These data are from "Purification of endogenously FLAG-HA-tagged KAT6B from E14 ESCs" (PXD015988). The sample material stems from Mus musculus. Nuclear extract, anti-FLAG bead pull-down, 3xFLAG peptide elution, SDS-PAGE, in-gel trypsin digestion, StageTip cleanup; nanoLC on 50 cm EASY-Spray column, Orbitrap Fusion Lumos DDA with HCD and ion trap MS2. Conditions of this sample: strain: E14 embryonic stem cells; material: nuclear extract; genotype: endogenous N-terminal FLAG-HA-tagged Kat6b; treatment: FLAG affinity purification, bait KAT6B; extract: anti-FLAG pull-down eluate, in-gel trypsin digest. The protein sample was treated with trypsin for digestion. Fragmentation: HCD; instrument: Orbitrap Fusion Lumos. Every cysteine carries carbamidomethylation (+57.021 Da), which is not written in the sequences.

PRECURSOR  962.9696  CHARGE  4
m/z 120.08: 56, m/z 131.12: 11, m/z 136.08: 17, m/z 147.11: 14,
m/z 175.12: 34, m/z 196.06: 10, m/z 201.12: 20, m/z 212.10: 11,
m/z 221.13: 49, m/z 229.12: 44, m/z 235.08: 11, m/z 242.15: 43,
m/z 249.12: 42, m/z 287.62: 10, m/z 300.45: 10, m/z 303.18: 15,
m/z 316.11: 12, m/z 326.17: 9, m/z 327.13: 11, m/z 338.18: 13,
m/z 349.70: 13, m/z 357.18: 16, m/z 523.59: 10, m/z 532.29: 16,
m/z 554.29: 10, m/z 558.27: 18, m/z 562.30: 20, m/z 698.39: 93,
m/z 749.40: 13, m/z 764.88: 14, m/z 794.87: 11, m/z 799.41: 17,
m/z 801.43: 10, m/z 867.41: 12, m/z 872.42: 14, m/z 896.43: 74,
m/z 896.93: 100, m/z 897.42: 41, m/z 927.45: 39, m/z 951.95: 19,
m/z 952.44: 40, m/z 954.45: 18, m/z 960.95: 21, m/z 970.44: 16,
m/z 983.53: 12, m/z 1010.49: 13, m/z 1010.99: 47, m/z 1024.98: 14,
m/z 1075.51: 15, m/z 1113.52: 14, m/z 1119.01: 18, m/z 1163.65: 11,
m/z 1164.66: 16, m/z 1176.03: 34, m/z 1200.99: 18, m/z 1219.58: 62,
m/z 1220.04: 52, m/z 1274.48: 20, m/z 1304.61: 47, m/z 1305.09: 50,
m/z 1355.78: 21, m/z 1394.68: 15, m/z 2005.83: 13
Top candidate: LQDISELLATGVGLSDSEVEPDGEHN[Deamidated]TTELPQAVAGR (prob. 15%) / LQDISELLATGVGLSDSEVEPDGEHNTTELPQAVAGR via the M+1 peak (prob. 15%)
Annotated peaks under the best match:
m/z 120.08: 56 "unknown", m/z 131.12: 11 "unknown", m/z 136.08: 17 "unknown", m/z 147.11: 14 "unknown",
m/z 175.12: 34 "y1", m/z 196.06: 10 "unknown", m/z 201.12: 20 "unknown", m/z 212.10: 11 "unknown",
m/z 221.13: 49 "unknown", m/z 229.12: 44 "unknown", m/z 235.08: 11 "unknown", m/z 242.15: 43 "b2",
m/z 249.12: 42 "unknown", m/z 287.62: 10 "unknown", m/z 300.45: 10 "unknown", m/z 303.18: 15 "y3",
m/z 316.11: 12 "unknown", m/z 326.17: 9 "unknown", m/z 327.13: 11 "unknown", m/z 338.18: 13 "unknown",
m/z 349.70: 13 "y7^2+", m/z 357.18: 16 "b3", m/z 523.59: 10 "unknown", m/z 532.29: 16 "unknown",
m/z 554.29: 10 "unknown", m/z 558.27: 18 "unknown", m/z 562.30: 20 "unknown", m/z 698.39: 93 "y7",
m/z 749.40: 13 "unknown", m/z 764.88: 14 "unknown", m/z 794.87: 11 "unknown", m/z 799.41: 17 "b7",
m/z 801.43: 10 "unknown", m/z 867.41: 12 "unknown", m/z 872.42: 14 "unknown", m/z 896.43: 74 "unknown",
m/z 896.93: 100 "y17^2+", m/z 897.42: 41 "unknown", m/z 927.45: 39 "unknown", m/z 951.95: 19 "unknown",
m/z 952.44: 40 "y18-18^2+", m/z 954.45: 18 "unknown", m/z 960.95: 21 "unknown", m/z 970.44: 16 "unknown",
m/z 983.53: 12 "b9", m/z 1010.49: 13 "unknown", m/z 1010.99: 47 "y19^2+", m/z 1024.98: 14 "unknown",
m/z 1075.51: 15 "y20^2+", m/z 1113.52: 14 "unknown", m/z 1119.01: 18 "y21^2+", m/z 1163.65: 11 "unknown",
m/z 1164.66: 16 "unknown", m/z 1176.03: 34 "unknown", m/z 1200.99: 18 "unknown", m/z 1219.58: 62 "unknown",
m/z 1220.04: 52 "y23^2+", m/z 1274.48: 20 "unknown", m/z 1304.61: 47 "unknown", m/z 1305.09: 50 "y25^2+",
m/z 1355.78: 21 "unknown", m/z 1394.68: 15 "y13", m/z 2005.83: 13 "unknown"